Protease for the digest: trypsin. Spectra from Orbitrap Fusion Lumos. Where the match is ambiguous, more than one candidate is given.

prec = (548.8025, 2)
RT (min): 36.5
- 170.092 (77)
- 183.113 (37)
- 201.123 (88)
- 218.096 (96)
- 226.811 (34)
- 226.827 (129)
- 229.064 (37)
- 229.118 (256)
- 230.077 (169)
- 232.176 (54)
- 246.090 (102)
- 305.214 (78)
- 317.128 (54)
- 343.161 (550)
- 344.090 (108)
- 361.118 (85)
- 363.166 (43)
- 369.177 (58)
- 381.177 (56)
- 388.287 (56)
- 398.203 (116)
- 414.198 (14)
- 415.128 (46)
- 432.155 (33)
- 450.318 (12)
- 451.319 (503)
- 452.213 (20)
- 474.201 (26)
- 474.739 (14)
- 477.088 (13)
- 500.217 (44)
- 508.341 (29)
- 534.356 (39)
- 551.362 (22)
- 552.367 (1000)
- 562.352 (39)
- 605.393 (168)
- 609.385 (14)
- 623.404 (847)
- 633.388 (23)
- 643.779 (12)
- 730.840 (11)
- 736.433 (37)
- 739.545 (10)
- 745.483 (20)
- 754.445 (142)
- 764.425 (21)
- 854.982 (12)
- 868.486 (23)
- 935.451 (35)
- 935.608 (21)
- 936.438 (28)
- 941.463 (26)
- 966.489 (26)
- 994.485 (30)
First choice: LDNMATK[TMTpro]
How sure: very high, 98%
Chemical formula: C40[13C]7H82N10[15N]2O15S
Calculated monoisotopic mass: 1095.5919 Da
Mass error: -1.3 ppm
Cleavages seen: 5 of 6
Residues the ladder does not order: L1-D2
Fragment annotation: 201.123 a2; 218.096 internal NM-CO; 229.118 b2; 230.077 internal DN; 246.090 internal NM; 305.214 whole tag; 317.128 internal NMA; 343.161 b3; 361.118 internal DNM; 432.155 internal DNMA; 451.319 y1; 474.201 b4; 534.356 y2-H2O; 552.367 y2; 605.393 y3-H2O; 623.404 y3; 736.433 y4-H2O; 754.445 y4; 868.486 y5; 966.489 y6-NH3